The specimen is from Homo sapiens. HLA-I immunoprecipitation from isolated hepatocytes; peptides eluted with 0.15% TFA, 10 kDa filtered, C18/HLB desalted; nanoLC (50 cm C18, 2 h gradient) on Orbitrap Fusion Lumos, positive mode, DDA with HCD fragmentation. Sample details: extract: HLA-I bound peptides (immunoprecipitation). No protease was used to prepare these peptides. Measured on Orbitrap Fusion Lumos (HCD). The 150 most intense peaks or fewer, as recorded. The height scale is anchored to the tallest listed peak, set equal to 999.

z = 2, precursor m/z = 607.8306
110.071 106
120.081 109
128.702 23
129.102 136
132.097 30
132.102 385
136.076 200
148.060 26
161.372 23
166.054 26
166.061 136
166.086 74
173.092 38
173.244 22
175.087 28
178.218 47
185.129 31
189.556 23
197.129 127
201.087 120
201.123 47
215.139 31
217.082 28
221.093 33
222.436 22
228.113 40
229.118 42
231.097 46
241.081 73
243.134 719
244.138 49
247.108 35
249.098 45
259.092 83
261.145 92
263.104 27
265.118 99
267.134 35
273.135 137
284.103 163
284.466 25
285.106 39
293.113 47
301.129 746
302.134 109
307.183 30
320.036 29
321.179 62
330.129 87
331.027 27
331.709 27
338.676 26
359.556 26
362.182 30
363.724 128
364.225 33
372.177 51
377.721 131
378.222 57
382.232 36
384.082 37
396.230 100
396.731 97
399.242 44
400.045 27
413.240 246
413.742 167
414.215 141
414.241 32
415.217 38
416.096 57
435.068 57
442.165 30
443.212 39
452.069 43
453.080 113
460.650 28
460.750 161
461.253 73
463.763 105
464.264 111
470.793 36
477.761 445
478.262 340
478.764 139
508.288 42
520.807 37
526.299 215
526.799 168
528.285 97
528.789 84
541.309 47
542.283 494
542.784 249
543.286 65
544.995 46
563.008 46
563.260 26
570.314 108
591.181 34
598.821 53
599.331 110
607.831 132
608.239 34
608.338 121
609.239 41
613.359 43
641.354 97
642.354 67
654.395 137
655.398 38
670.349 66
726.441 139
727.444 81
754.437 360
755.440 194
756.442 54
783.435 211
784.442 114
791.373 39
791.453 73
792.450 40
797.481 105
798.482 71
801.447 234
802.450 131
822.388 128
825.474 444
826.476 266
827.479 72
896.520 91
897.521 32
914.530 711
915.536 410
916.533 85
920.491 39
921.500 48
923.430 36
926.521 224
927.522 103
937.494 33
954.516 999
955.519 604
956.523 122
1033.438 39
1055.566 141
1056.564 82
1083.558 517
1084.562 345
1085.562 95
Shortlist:
1) YHIRAIAEEL	99%
Share of listed intensity explained: 76%; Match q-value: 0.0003
Assigned peaks: 110.071 -> Imm-H, 132.102 -> y1, 136.076 -> Imm-Y, 173.092 -> internal AE-CO, 185.129 -> internal AI, 201.087 -> internal AE, 231.097 -> internal EE-CO, 241.081 -> internal EE-H2O, 243.134 -> y2-H2O, 244.138 -> y2-H2O isotope, 259.092 -> internal EE, 261.145 -> y2, 273.135 -> a2, 301.129 -> b2, 302.134 -> b2 isotope, 321.179 -> b5++, 330.129 -> internal AEE, 372.177 -> y3-H2O, 377.721 -> b6++, 378.222 -> b6++ isotope, 413.240 -> b7++, 413.742 -> b7++ isotope, 414.215 -> b3, 414.241 -> b7++ 2nd isotope, 415.217 -> b3 isotope, 443.212 -> y4-H2O, 477.761 -> b8++, 478.262 -> b8++ isotope, 478.764 -> b8++ 2nd isotope, 526.299 -> y9++, 526.799 -> y9++ isotope, 542.283 -> b9++, 542.784 -> b9++ isotope, 543.286 -> b9++ 2nd isotope, 570.314 -> b4, 598.821 -> prec-H2O++, 607.831 -> prec++, 608.338 -> prec++ isotope, 613.359 -> a5, 641.354 -> b5, 642.354 -> b5 isotope, 726.441 -> a6, 727.444 -> a6 isotope, 754.437 -> b6, 755.440 -> b6 isotope, 756.442 -> b6 2nd isotope, 783.435 -> y7-H2O, 784.442 -> y7-H2O isotope, 797.481 -> a7, 798.482 -> a7 isotope, 801.447 -> y7, 802.450 -> y7 isotope, 825.474 -> b7, 826.476 -> b7 isotope, 827.479 -> b7 2nd isotope, 896.520 -> y8-H2O, 897.521 -> y8-H2O isotope, 914.530 -> y8, 915.536 -> y8 isotope, 916.533 -> y8 2nd isotope, 926.521 -> a8, 927.522 -> a8 isotope, 937.494 -> b8-NH3, 954.516 -> b8, 955.519 -> b8 isotope, 956.523 -> b8 2nd isotope, 1055.566 -> a9, 1056.564 -> a9 isotope, 1083.558 -> b9, 1084.562 -> b9 isotope, 1085.562 -> b9 2nd isotope